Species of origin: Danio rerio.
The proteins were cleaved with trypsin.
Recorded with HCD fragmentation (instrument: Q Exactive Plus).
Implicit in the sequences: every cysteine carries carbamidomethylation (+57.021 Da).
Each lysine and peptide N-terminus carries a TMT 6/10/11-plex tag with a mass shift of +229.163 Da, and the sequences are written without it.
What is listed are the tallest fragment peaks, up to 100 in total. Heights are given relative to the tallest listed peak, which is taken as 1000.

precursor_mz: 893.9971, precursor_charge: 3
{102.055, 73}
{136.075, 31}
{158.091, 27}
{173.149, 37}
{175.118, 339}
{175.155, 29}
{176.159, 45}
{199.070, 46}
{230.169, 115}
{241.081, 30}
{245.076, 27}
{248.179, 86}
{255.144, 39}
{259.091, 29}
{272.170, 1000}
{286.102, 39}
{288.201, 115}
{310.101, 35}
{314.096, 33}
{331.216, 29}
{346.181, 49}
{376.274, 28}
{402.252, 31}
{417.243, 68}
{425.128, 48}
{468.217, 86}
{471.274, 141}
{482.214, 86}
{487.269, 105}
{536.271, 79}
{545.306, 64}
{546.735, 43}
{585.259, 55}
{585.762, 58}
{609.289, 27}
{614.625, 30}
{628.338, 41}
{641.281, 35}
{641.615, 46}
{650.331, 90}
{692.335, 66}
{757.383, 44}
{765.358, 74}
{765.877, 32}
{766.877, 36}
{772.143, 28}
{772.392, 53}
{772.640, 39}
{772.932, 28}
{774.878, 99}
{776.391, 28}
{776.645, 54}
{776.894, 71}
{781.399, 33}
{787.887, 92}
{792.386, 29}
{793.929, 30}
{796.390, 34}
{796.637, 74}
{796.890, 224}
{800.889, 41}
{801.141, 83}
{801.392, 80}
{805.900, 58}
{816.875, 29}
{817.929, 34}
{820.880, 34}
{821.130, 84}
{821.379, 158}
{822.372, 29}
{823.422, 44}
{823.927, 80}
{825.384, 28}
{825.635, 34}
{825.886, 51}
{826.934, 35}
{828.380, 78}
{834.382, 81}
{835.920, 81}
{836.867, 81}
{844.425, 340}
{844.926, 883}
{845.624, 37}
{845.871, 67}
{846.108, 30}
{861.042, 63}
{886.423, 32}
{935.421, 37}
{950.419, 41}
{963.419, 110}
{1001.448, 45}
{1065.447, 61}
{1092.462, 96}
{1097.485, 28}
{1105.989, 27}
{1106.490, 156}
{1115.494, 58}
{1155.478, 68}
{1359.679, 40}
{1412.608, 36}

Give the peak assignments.
175.118 = y1 +R, 288.201 = y2 +I, 417.243 = y3 +E, 545.306 = y4 +Q, 692.335 = y5 +M[+15.9949], 821.379 = y6 +E, 950.419 = y7 +E, 1065.447 = y8 +D, 793.929 = y18(3+), 487.269 = b3 +AGE, 650.331 = b4 +Y, 765.358 = b5 +D, 158.091 = y1-17, 628.338 = y5-64, 757.383 = y6-64, 886.423 = y7-64, 1001.448 = y8-64, 834.382 = b6-98, 963.419 = b7-98, 1092.462 = b8-98, 102.055 = imm(E), 136.075 = imm(Y), 230.169 = whole tag

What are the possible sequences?
AGEYDS[+79.9663]EEES[+79.9663]EDEEM[+15.9949]QEIR
Probability: 99%
Could also be: nothing close